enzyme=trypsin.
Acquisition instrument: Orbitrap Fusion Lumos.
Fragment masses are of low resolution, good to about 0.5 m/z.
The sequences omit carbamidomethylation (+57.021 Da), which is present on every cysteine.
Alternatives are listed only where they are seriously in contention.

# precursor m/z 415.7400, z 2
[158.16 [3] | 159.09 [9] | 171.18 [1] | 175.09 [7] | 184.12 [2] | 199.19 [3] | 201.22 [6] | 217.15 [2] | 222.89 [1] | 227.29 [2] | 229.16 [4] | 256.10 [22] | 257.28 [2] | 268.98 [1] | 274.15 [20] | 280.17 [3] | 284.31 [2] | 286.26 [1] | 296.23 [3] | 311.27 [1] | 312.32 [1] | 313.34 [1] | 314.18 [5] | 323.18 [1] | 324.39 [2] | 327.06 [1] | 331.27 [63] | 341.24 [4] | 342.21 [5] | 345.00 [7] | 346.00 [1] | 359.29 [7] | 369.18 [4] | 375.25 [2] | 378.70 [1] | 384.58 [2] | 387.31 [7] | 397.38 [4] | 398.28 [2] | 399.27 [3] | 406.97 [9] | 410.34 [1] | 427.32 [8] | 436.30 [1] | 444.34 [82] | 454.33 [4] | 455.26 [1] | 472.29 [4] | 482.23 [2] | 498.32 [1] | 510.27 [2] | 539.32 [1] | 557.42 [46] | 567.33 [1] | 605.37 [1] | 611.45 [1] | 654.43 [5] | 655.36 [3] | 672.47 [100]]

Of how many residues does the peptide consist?
It has 8 residues.

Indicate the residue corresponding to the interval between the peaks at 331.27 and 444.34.
The gap comes to 113.07. The residue that fits is leucine or isoleucine (L/I), residue mass 113.08.

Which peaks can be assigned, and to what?
y1-NH3 158.16 | b2 159.09 | y1 175.09 | b3-H2O 256.10 | b3 or y2 274.15 | y3-NH3 314.18 | y3 331.27 | b4-H2O 369.18 | precursor-H2O++ 406.97 | y4-NH3 427.32 | y4 444.34 | a5 472.29 | y5 557.42 | y6-H2O 654.43 | y6 672.47

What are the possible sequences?
GTDLLGVR (prob. 99%)